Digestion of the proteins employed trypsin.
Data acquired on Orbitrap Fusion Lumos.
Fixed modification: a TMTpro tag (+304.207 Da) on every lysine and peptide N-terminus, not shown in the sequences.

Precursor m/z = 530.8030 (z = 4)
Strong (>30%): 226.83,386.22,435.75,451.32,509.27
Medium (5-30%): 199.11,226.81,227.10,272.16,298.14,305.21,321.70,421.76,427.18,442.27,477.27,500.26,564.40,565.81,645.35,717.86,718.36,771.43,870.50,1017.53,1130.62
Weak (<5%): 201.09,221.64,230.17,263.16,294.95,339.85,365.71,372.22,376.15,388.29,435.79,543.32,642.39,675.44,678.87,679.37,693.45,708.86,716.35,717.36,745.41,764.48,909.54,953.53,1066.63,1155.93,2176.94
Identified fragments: 451.32 [y1], 564.40 [y2], 693.45 [y3], 764.48 [y4], 442.27 [b1], 221.64 [b1 2+], 543.32 [b2], 272.16 [b2 2+], 642.39 [b3], 321.70 [b3 2+], 771.43 [b4], 386.22 [b4 2+], 870.50 [b5], 435.75 [b5 2+], 1017.53 [b6], 509.27 [b6 2+], 1130.62 [b7], 565.81 [b7 2+], 678.87 [b9 2+], 675.44 [y3-H2O], 263.16 [b2-H2O 2+], 953.53 [b6-CH4SO], 500.26 [b6-H2O 2+], 199.11 [int PE-CO], 201.09 [int EA], 227.10 [int PE], 298.14 [int PEA], 376.15 [int EVM(+15.99)], 427.18 [int PEAE], 305.21 [intact tag], 679.37 [b9 2+ isotope]
Candidate sequences: {"HTVEVM(+15.99)IPEAEIK": "very strong"}
Molecular formula: C82[13C]14H160N18[15N]4O28S; Calculated monoisotopic mass: 2119.1844 Da; Precursor error: -0.7 ppm; Intensity explained: 78%; Cleavages seen: 11 of 12; Precursor neutral mass: 2119.183 Da